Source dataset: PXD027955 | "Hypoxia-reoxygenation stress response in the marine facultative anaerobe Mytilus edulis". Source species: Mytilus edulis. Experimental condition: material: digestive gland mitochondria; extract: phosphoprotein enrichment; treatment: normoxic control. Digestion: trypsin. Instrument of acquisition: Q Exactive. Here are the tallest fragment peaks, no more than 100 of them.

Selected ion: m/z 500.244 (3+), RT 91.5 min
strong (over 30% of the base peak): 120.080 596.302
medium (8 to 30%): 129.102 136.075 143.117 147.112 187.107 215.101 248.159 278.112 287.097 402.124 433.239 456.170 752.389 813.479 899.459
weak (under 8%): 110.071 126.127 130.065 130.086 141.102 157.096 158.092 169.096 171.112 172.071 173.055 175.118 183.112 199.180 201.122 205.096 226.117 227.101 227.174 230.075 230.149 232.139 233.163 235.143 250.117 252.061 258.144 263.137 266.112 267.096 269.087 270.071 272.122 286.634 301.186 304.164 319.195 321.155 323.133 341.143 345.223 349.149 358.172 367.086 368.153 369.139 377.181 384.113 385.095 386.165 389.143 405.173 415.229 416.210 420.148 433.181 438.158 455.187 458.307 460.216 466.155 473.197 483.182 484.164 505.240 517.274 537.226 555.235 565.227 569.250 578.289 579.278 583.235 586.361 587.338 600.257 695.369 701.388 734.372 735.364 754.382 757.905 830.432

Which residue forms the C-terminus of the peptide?
Lysine (K).

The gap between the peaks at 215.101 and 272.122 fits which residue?
The peaks are 57.021 apart, matching glycine (G) with residue mass 57.021.

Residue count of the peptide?
Number of residues: 14.

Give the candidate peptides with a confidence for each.
VDGNDVFGVYNATK [99%]

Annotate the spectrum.
Imm-F	120.080
y1-H2O	129.102
y1-NH3	130.086
Imm-Y	136.075
y1	147.112
int. GV	157.096
int. GN	172.071
int. DG	173.055
a2	187.107
int. FG	205.096
b2	215.101
int. ND	230.075
y2-H2O	230.149
int. VY-CO	235.143
y2	248.159
int. YN-CO	250.117
int. VY	263.137
b3	272.122
int. YN	278.112
int. DGN	287.097
y3-H2O	301.186
int. VFG	304.164
y3	319.195
int. YNA	349.149
a4	358.172
b4-H2O	368.153
b4-NH3	369.139
int. VYN	377.181
b4	386.165
int. DGND	402.124
y4-H2O	415.229
y4-NH3	416.210
y4	433.239
b5-H2O	483.182
b5-NH3	484.164
y5-H2O	578.289
y5-NH3	579.278
b6-NH3	583.235
y5	596.302
b6	600.257
y6	695.369
y7-H2O	734.372
y7-NH3	735.364
y7	752.389
y8	899.459

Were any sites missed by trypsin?
Count: 0.

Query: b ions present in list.
b2, b3, b4 and b6.

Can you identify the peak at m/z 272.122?
m/z 272.122 is due to b3, that is, the first 3 residues (VDG), charge 1+.

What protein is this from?
2-oxoisovalerate dehydrogenase subunit alpha (MEDL_18244, A0A8S3R720), residues 281 to 294.